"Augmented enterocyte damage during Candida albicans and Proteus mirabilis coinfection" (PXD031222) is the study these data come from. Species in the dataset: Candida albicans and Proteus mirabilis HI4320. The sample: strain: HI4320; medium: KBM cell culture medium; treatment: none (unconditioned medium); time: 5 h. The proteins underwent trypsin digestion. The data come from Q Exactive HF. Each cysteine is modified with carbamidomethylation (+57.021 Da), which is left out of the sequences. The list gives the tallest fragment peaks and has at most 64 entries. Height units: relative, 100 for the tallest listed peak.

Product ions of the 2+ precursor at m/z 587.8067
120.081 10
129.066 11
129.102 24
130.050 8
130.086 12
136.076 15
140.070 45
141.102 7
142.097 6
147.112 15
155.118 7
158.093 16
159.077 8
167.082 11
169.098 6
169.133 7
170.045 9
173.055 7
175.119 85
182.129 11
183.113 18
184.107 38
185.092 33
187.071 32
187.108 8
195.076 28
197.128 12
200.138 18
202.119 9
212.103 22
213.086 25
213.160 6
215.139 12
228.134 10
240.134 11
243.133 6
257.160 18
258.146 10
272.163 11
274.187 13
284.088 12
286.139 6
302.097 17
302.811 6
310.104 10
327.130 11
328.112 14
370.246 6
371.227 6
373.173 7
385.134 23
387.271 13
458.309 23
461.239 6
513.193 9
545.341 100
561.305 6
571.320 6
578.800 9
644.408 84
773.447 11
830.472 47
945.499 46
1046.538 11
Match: QTDGEVSALVR
Assignment confidence: 99%
Lower-ranked matches: none found
PTMs: none | Molecular formula: C48H83N15O19 | Protein match: Exported protein (PMI2804, B4EYW8) | Protein positions: 45-55 | Measured neutral mass: 1173.599 Da | Residues whose order the peaks leave open: none
Peak identities: 158.093 y1-NH3; 159.077 SA internal; 169.098 VS-H2O internal; 173.055 DG internal; 175.119 y1; 187.071 GE internal; 187.108 VS internal; 202.119 a2; 212.103 b2-H2O; 213.086 b2-NH3; 213.160 LV internal; 240.134 VSA-H2O internal; 257.160 y2-NH3; 258.146 VSA internal; 274.187 y2; 284.088 DGE-H2O internal; 286.139 GEV internal; 302.097 DGE internal; 327.130 b3-H2O; 328.112 b3-NH3; 370.246 y3-NH3; 371.227 VSAL internal; 373.173 GEVS internal; 385.134 b4-NH3; 387.271 y3; 458.309 y4; 513.193 b5-H2O; 545.341 y5; 578.800 p-H2O²⁺; 644.408 y6; 773.447 y7; 830.472 y8; 945.499 y9; 1046.538 y10